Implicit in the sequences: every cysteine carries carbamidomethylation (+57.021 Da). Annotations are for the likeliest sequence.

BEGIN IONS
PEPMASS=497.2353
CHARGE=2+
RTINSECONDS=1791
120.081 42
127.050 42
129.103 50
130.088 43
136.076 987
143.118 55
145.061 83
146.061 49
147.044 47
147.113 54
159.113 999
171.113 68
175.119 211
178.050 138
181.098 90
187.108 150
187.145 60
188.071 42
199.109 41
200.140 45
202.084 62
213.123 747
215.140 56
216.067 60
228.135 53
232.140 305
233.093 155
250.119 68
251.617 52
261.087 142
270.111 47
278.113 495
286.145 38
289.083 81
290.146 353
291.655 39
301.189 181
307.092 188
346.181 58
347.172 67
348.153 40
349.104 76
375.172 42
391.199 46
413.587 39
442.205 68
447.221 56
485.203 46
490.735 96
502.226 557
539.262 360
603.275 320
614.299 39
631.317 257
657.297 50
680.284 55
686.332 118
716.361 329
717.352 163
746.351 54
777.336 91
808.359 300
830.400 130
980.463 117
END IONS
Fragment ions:
175.119,y1
290.146,y2
502.226,y4
251.617,y4(2+)
603.275,y5
716.361,y6
830.400,y7
278.113,b2
391.199,b3
485.203,y4-NH3
261.087,b2-NH3
250.119,a2
136.076,immonium Y
Peptide: YNLTPDDR
Assignment confidence: very strong
Elemental formula: C42H64N12O16
Precursor mass error: -0.3 ppm
Explained intensity: 37%
Backbone bonds with an ion: 6 of 7
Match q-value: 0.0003
Precursor neutral mass: 992.456 Da
Stretches of unproven order: P5-D6

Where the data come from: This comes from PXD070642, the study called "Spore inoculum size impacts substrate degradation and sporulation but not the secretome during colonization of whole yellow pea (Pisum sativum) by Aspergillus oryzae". Species listed for the study: Lathyrus oleraceus and Aspergillus oryzae RIB40. Conditions of this sample: material: aqueous extract of colonized pea; time: 7 days; medium: whole yellow pea (solid-state fermentation). Proteolysis was carried out with trypsin. Instrument used: Orbitrap Exploris 480.